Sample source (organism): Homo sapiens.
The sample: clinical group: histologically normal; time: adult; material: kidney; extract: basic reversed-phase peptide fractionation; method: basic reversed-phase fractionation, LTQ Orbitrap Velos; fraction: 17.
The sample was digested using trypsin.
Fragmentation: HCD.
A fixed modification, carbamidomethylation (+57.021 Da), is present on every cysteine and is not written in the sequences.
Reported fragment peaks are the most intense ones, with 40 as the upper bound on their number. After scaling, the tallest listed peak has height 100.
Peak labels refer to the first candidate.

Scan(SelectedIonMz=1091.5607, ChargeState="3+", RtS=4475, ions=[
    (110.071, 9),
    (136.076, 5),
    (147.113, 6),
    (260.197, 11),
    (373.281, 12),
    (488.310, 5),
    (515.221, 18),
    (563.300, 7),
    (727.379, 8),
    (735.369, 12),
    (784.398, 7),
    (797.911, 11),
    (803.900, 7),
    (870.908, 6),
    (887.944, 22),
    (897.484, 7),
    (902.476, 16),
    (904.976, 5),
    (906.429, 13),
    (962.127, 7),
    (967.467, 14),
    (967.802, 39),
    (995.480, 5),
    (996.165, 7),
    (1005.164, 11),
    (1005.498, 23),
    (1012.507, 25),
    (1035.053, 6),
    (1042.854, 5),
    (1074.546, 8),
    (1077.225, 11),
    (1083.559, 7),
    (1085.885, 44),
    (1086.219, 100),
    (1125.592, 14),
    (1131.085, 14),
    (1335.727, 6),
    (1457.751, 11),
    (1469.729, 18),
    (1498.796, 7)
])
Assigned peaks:
147.113: y1+
260.197: y2+
373.281: y3+
488.310: y4+
1469.729: y12+
735.369: y12++
803.900: y13++
887.944: y15++
1074.546: y18++
1131.085: y19++
515.221: b4+
784.398: b7+
897.484: b8+
1012.507: b9+
1125.592: b10+
563.300: b10++
1335.727: b12+
1498.796: b13+
902.476: b16++
995.480: b9-NH3+
1085.885: precursor-NH3+++
110.071: imm. H
136.076: imm. Y
1086.219: precursor-NH3+++ 13C
Peptide call: [+43.0058]-RAEDGIVLDLPLYPAHPQDFHEVEDLIK, probability 90%
Molecular formula: C148H226N38O46
Theoretical neutral mass: 3271.6513 Da
Share of listed intensity explained: 68%
Measured neutral mass: 3271.660 Da